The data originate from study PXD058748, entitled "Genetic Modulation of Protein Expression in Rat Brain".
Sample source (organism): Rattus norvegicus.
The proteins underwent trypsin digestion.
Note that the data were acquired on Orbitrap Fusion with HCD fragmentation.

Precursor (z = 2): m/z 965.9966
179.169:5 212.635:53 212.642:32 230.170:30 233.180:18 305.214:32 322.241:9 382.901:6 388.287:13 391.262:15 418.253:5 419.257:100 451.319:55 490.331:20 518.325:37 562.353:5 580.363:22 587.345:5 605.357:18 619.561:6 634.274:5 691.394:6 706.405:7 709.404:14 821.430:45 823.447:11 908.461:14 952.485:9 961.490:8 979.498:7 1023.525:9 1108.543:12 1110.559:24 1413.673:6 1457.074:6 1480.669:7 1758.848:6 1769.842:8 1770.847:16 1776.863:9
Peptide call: (tmtpro)-NVSTDSAENEEK(tmtpro) [secure]
Modified residues: a TMTpro tag on the N-terminus and a TMTpro tag on K12
Chemical formula: C67[13C]14H133N17[15N]4O32
Calculated monoisotopic mass: 1929.9777 Da
Explained intensity: 68%
Cleavages seen: 11 of 11
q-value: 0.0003
Organism: Rattus norvegicus
Neutral mass: 1929.979 Da
Order not shown by the fragments: none
Fragment matches:
mz,ion
305.214,tag ion
391.262,a1
419.257,b1
451.319,y1
490.331,a2
518.325,b2
562.353,y2-H2O
580.363,y2
587.345,b3-H2O
605.357,b3
691.394,y3-H2O
706.405,b4
709.404,y3
821.430,b5
823.447,y4
908.461,b6
952.485,y5
961.490,b7-H2O
979.498,b7
1023.525,y6
1108.543,b8
1110.559,y7
1413.673,y10
1480.669,b11